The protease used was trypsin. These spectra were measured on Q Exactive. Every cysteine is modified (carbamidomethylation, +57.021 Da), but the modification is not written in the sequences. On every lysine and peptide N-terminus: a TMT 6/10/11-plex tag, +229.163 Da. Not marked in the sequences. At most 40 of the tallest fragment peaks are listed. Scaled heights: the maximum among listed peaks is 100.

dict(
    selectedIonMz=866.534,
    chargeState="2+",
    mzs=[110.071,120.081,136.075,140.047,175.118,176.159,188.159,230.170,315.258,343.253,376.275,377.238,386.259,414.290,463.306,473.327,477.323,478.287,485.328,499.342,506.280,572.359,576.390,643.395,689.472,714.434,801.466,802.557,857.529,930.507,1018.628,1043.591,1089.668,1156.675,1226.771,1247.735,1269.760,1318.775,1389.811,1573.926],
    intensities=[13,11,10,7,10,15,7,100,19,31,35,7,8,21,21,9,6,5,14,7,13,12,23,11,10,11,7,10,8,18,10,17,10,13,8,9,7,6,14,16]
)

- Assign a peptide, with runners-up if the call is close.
  1) IAASAASELILSK: 99%

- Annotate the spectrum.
  m/z 230.170: cleaved tag
m/z 315.258: a1
m/z 343.253: b1
m/z 376.275: y1
m/z 414.290: b2
m/z 463.306: y2
m/z 485.328: b3
m/z 572.359: b4
m/z 576.390: y3
m/z 643.395: b5
m/z 689.472: y4
m/z 714.434: b6
m/z 801.466: b7
m/z 802.557: y5
m/z 857.529: parent-H2O 2+
m/z 930.507: b8
m/z 1018.628: y7
m/z 1043.591: b9
m/z 1089.668: y8
m/z 1156.675: b10
m/z 1247.735: y10
m/z 1269.760: b11
m/z 1318.775: y11
m/z 1389.811: y12

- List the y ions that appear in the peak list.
  y1, y2, y3, y4, y5, y7, y8, y10, y11 and y12.

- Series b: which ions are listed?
  b1, b2, b3, b4, b5, b6, b7, b8, b9, b10 and b11.